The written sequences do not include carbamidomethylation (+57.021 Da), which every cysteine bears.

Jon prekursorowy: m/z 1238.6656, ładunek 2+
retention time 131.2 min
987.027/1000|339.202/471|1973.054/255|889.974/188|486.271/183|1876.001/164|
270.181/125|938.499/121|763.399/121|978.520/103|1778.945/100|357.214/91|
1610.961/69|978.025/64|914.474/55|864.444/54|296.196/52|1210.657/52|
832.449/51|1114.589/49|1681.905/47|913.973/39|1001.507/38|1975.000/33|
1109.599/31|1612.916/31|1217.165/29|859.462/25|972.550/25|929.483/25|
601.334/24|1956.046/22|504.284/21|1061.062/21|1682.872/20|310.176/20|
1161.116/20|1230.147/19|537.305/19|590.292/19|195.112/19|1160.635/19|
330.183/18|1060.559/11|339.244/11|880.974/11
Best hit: (+43.01)-ILSFPPPPSNGLVLHTPENLYK, probability 85%
Mods: carbamylation on the N-terminus | Molecular formula: C116H178N28O32 | Error: +0.2 ppm | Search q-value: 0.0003 | Precursor neutral mass: 2475.317 Da
Assignments: 310.176 [y2 +YK], 537.305 [y4 +NL], 763.399 [y6 +PE], 864.444 [y7 +T], 1001.507 [y8 +H], 1114.589 [y9 +L], 1681.905 [y15], 1778.945 [y16 +P], 889.974 [y16 2+], 1876.001 [y17 +P], 938.499 [y17 2+], 1973.054 [y18 +P], 987.027 [y18 2+], 1060.559 [y19 2+ +F], 1160.635 [y21 2+ +LS], 270.181 [b2 +(+43.01)-IL], 357.214 [b3 +S], 504.284 [b4 +F], 601.334 [b5 +P], 832.449 [y15-H2O 2+], 880.974 [y16-H2O 2+], 1956.046 [y18-NH3], 978.025 [y18-H2O 2+], 978.520 [y18-NH3 2+], 339.202 [b3-H2O], 486.271 [b4-H2O], 1230.147 [precursor-NH3 2+], 195.112 [int(PP)], 590.292 [int(PPPPSN)], 1061.062 [y19 2+ iso1]

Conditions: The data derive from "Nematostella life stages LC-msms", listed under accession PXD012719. In terms of species, the sample is from Nematostella vectensis. Enzyme used for proteolysis: trypsin. MS2 spectra: HCD, acquired on Q Exactive.